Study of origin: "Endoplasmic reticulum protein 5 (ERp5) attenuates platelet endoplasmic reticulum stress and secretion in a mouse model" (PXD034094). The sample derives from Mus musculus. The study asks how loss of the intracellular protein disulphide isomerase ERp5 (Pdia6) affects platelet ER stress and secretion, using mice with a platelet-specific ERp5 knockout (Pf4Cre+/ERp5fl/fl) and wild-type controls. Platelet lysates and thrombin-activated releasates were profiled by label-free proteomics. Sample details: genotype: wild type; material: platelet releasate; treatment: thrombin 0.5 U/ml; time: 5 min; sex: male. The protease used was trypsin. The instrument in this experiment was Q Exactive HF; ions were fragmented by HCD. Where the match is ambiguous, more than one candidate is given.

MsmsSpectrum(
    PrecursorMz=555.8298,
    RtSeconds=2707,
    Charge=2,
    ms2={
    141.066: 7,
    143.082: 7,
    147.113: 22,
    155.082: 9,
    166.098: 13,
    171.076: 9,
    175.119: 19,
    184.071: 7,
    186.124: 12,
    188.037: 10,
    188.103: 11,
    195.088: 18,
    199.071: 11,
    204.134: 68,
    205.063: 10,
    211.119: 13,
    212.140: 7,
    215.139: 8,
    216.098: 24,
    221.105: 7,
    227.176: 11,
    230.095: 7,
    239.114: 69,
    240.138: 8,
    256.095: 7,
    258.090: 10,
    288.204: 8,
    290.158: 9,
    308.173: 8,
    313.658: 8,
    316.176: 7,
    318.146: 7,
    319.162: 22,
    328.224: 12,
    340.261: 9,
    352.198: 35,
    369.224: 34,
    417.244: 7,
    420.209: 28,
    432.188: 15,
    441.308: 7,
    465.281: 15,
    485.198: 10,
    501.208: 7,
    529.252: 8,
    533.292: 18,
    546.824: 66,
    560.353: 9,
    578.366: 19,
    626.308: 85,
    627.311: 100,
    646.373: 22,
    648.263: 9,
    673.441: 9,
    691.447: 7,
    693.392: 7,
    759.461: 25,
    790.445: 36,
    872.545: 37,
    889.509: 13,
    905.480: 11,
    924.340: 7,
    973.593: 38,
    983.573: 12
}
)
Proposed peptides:
1. HTIILLTDGK	0.99
PTMs: none
Theoretical neutral mass: 1109.6445 Da
Matched intensity: 51%
Cleavages seen: 9 of 9
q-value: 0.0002
Marked peaks: y1 (147.113) | y2 (204.134) | y3 (319.162) | y4 (420.209) | y5 (533.292) | y6 (646.373) | y7 (759.461) | y8 (872.545) | y9 (973.593) | b2 (239.114) | b3 (352.198) | b4 (465.281) | b5 (578.366) | b6 (691.447) | y2-H2O (186.124) | b2-H2O (221.105) | b5-H2O (560.353) | b6-H2O (673.441) | b8-H2O (889.509) | a2 (211.119) | precursor-H2O(2+) (546.824) | internal-TI (215.139) | internal-II (227.176) | internal-TII (328.224) | internal-IIL (340.261) | internal-TIIL (441.308)
Another precursor seems to contribute: NTDPGYNC(cam)LPC(cam)PPR, charge 3, m/z 554.24; its peaks: y1 (175.119) | b2 (216.098) | y3 (369.224) | b5 (485.198) | y4 (529.252) | y5 (626.308) | b6 (648.263)